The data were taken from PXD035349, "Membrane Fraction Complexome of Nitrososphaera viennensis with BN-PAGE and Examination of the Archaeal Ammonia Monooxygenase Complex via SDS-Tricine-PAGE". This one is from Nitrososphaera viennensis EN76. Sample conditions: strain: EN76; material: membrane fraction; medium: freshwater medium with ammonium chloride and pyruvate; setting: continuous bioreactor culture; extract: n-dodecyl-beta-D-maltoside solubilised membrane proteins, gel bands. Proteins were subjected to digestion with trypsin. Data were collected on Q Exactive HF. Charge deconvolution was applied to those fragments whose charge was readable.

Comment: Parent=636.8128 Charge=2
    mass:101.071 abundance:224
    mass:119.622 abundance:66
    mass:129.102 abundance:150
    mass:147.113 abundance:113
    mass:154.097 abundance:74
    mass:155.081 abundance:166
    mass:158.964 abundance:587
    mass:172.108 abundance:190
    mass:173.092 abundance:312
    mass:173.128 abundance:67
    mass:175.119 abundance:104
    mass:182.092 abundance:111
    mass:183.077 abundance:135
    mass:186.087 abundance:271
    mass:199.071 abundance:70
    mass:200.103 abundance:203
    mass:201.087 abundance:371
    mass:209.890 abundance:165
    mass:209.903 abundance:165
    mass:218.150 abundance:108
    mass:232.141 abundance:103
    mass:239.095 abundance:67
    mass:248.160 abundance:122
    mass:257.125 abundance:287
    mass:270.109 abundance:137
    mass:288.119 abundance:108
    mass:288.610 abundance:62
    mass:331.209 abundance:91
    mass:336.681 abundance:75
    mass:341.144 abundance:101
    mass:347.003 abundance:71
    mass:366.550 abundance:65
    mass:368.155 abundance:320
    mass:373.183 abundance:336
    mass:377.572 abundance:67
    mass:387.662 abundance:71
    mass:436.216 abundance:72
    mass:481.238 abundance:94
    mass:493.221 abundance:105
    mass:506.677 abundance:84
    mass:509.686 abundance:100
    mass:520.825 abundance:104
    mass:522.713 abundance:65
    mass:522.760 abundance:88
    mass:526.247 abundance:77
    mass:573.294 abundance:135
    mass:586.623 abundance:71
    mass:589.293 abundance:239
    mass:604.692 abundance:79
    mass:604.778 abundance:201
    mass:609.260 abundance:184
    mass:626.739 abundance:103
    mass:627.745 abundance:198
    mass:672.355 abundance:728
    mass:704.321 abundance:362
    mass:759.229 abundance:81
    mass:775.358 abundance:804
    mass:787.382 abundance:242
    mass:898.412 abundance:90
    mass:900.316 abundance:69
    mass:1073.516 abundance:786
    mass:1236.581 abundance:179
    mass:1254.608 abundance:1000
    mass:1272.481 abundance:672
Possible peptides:
* QAGQLADEEVGR	0.99
Modified residues: none; Calculated monoisotopic mass: 1271.6106 Da; Precursor mass error: +0.4 ppm; Share of listed intensity explained: 32%; Bond coverage: 8 of 11
Annotation: a1 (101.071), a2 (172.108), y1 (175.119), b2-H2O (182.092), b2-NH3 (183.077), b2 (200.103), y2 (232.141), b3 (257.125), y3 (331.209), b4-NH3 (368.155), y8-NH3^2 (436.216), b5-NH3 (481.238), y5 (589.293), y6 (704.321), y7 (775.358), y10 (1073.516)